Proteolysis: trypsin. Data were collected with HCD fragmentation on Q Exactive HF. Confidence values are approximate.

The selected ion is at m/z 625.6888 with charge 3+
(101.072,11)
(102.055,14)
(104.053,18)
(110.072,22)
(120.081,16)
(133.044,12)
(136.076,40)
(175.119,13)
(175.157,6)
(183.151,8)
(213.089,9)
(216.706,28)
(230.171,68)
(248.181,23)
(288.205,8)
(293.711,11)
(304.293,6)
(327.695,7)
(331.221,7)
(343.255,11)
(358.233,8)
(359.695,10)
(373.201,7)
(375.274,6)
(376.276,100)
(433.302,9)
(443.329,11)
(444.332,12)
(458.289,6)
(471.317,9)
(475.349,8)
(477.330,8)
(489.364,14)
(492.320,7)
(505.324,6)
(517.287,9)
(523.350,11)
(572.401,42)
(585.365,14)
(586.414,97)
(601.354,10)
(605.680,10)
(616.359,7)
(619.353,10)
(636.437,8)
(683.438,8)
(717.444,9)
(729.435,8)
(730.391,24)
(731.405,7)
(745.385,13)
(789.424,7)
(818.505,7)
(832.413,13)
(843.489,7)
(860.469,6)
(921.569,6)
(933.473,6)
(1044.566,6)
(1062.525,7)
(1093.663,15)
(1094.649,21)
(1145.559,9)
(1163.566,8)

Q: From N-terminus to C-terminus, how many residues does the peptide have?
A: A total of 14 residues.

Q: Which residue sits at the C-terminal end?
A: The residue is lysine (K).

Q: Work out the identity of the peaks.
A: 376.276 y1 +K[TMT6plex], 475.349 y2 +V, 572.401 y3 +P, 601.354 b5, 730.391 b6 +E, 843.489 b7 +L, 1044.566 b9 +NS, 683.438 y4-NH3, 101.072 imm. Q, 102.055 imm. E, 104.053 imm. M, 230.171 intact tag

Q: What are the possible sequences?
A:
  [TMT6plex]-GSAGVELNSMQPVK[TMT6plex]	0.99

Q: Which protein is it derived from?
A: Solute carrier family 2, facilitated glucose transporter member 3 (Slc2a3, Q07647), residues 474 to 487.

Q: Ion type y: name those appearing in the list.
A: y1, y2 and y3.

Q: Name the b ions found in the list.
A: b5, b6, b7 and b9.

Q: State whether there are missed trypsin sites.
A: The peptide contains none.